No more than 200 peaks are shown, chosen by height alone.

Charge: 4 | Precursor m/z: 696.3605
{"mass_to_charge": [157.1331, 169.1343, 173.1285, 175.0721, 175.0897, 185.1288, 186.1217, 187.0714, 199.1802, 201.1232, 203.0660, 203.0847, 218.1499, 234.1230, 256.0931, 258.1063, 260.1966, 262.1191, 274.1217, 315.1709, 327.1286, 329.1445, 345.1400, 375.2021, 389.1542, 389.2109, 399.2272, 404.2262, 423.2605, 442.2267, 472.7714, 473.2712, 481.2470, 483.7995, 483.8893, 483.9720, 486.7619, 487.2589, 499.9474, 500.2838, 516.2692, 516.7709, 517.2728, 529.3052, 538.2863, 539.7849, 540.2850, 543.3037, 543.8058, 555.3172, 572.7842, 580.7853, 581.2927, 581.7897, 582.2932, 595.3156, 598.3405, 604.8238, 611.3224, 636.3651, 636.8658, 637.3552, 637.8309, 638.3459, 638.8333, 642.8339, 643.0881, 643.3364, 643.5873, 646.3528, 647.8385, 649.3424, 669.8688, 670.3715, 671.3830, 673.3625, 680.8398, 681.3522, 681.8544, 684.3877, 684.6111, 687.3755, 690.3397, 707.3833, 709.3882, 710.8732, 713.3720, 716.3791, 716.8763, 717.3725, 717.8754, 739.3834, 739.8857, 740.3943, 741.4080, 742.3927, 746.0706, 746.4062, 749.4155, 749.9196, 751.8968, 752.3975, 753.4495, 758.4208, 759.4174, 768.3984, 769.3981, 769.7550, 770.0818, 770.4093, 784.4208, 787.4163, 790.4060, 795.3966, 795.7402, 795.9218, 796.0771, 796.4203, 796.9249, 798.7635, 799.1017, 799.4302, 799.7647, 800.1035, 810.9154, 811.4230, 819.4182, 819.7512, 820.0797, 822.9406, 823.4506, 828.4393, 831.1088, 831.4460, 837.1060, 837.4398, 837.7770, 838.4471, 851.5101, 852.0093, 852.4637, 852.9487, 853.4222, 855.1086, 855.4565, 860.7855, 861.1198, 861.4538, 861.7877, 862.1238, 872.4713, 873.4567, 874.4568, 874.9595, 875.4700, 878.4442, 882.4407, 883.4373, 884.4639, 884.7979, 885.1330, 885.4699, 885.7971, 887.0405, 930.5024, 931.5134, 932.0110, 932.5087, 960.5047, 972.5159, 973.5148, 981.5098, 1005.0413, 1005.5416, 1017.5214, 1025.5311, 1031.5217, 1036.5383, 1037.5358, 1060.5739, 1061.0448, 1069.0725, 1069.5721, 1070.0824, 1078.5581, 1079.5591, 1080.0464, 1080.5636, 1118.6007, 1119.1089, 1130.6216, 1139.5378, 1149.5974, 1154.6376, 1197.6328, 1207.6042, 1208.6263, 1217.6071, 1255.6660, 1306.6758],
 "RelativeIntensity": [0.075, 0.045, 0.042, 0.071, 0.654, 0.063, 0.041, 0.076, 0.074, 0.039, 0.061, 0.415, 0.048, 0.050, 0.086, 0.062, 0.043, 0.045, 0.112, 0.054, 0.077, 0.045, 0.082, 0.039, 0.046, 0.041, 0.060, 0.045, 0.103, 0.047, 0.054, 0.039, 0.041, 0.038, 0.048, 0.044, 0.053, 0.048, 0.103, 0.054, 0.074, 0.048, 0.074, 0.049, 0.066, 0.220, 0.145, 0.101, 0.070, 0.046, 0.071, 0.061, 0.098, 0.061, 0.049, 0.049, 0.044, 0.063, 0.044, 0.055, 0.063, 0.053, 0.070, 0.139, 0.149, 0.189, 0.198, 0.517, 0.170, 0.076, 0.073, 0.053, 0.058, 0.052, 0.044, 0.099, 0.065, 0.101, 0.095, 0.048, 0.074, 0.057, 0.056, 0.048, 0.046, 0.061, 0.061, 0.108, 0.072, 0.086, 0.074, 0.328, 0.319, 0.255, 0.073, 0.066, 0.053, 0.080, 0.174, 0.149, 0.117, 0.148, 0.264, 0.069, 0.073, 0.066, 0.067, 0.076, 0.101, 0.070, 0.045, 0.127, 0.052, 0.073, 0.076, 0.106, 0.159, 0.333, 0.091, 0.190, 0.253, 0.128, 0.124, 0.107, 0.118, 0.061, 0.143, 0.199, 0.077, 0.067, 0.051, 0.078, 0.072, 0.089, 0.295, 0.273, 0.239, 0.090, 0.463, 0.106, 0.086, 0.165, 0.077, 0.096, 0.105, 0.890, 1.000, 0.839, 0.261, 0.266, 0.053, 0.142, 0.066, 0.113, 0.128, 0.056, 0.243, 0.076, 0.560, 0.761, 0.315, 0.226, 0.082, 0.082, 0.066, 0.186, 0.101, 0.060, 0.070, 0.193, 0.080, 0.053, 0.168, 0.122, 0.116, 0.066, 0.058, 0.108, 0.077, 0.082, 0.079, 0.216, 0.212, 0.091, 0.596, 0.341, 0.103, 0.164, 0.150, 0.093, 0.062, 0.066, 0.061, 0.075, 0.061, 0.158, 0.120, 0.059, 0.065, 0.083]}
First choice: MAADSAVQFLKGEKVEPVNMVDYIK, 99%
Modified residues: none
Elemental formula: C124H200N30O38S2
Calculated mass: 2781.4081 Da
Cleavages seen: 21 of 24
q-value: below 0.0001
Source protein: D-galactose/methyl-galactoside binding periplasmic protein MglB (ABID13_000051, A0A3E2VFC3)
Taxon: Enterocloster citroniae
Observed mass: 2781.413 Da
Residues the ladder does not order: G12-K14, I24-K25
Explained peaks:
m/z 175.0721: internal DS-CO
m/z 175.0897: a2
m/z 186.1217: internal KG
m/z 187.0714: internal AD
m/z 203.0660: internal DS
m/z 203.0847: b2
m/z 258.1063: internal AAD
m/z 260.1966: y2
m/z 274.1217: b3
m/z 345.1400: internal AADS
m/z 375.2021: internal VQF
m/z 389.1542: b4
m/z 423.2605: y3
m/z 538.2863: y4
m/z 539.7849: y9++
m/z 540.2850: y9++ M+1
m/z 637.3552: y5
m/z 746.0706: y19+++
m/z 746.4062: y19+++ M+1
m/z 768.3984: y6
m/z 769.7550: y20+++
m/z 798.7635: y21+++
m/z 799.1017: y21+++ M+1
m/z 799.4302: y21+++ M+2
m/z 799.7647: y21+++ M+3
m/z 810.9154: y14++
m/z 811.4230: y14++ M+1
m/z 837.1060: y22+++
m/z 837.4398: y22+++ M+1
m/z 837.7770: y22+++ M+2
m/z 860.7855: y23+++
m/z 861.1198: y23+++ M+1
m/z 861.4538: y23+++ M+2
m/z 861.7877: y23+++ M+3
m/z 874.9595: y15++
m/z 882.4407: y7
m/z 883.4373: y7 M+1
m/z 884.4639: y24+++
m/z 884.7979: y24+++ M+1
m/z 885.1330: y24+++ M+2
m/z 885.4699: y24+++ M+3
m/z 931.5134: y16++
m/z 932.0110: y16++ M+1
m/z 932.5087: y16++ M+2
m/z 981.5098: y8
m/z 1005.0413: y17++
m/z 1005.5416: y17++ M+1
m/z 1060.5739: y18-NH3++
m/z 1069.0725: y18++
m/z 1069.5721: y18++ M+1
m/z 1070.0824: y18++ M+2
m/z 1078.5581: y9
m/z 1079.5591: y9 M+1
m/z 1080.5636: y9 M+2
m/z 1118.6007: y19++
m/z 1119.1089: y19++ M+1
m/z 1197.6328: y21++
m/z 1207.6042: y10
m/z 1306.6758: y11

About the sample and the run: Anaerobic cultures treated 4 h with 50 µM urolithin M6 or DMSO; cells pelleted, PBS-washed, sonicated in Tris/NaCl lysis buffer with protease inhibitors; soluble proteins analysed by untargeted LC-MS/MS on an Orbitrap Fusion. The sample: material: cell lysate; treatment: vehicle (DMSO); time: 4 h. The proteins had been digested by trypsin. MS instrument: Orbitrap Fusion.